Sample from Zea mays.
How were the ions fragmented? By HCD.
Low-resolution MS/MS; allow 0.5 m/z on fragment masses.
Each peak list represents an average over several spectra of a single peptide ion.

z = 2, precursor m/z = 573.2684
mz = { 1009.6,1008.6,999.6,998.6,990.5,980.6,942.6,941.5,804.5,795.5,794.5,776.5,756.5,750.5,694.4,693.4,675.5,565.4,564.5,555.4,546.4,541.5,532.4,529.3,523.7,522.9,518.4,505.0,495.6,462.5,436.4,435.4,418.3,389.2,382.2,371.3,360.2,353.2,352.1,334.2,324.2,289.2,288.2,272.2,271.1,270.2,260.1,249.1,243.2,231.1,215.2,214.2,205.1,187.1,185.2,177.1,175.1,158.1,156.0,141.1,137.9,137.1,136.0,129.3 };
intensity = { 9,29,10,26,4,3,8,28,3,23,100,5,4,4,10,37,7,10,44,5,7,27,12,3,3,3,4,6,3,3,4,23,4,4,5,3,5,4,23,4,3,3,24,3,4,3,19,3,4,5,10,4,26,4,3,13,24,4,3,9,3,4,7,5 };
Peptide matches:
1. M[Oxidation]GFTEEFLR, probability 99%
Mods: oxidation on M1 | Elemental formula: C51H76N12O16S | Calculated mass: 1144.5223 Da | Matched intensity: 61%
Annotation:
y1+: 175.1
y2+: 288.2
y3+: 435.4
y5+: 693.4
y6+: 794.5
y7+: 941.5
y8+: 998.6
b2+: 205.1
b3+: 352.1
y1-NH3+: 158.1
y2-H2O+: 270.2
y2-NH3+: 271.1
y3-NH3+: 418.3
y4-H2O+: 546.4
y5-H2O+: 675.5
y6-H2O+: 776.5
y8-H2O+: 980.6
b2-H2O+: 187.1
b3-H2O+: 334.2
a2+: 177.1
a3+: 324.2
b3+ isotope: 353.2
y3+ isotope: 436.4
y5+ isotope: 694.4
y6+ isotope: 795.5
y7+ isotope: 942.6
y8+ isotope: 999.6